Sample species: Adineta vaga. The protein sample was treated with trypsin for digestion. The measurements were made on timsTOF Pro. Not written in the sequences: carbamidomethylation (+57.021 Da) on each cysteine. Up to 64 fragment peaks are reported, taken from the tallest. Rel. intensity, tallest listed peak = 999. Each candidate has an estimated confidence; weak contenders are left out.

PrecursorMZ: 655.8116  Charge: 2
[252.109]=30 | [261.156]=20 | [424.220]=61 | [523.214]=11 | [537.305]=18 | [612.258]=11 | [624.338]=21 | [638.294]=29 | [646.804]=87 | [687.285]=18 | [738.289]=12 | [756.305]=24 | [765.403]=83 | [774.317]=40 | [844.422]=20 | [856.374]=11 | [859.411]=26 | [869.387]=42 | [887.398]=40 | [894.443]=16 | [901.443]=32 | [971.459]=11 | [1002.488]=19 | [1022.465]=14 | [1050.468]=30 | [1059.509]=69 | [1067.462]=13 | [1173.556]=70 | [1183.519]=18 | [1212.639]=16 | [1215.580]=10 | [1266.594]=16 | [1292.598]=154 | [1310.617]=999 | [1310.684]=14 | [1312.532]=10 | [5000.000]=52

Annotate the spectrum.
261.156 = y3, 424.220 = y4, 537.305 = y5, 624.338 = y6, 844.422 = y8, 901.443 = y9, 1002.488 = y10, 1059.509 = y11, 1173.556 = y12, 252.109 = b2, 687.285 = b7, 774.317 = b8, 887.398 = b9, 1050.468 = b10, 756.305 = b8-H2O, 869.387 = b9-H2O, 859.411 = a9, 1022.465 = a10, 646.804 = precursor-H2O(2+), 1310.617 = precursor

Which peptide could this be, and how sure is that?
HNGTGGYSIYGGK
Posterior probability: 99%

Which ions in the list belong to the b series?
b2, b7, b8, b9 and b10.

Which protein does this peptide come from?
Peptidyl-prolyl cis-trans isomerase (EDS130_LOCUS12119, A0A814CQY7, Adineta ricciae), residues 70 to 82 (shared; other genes: 9).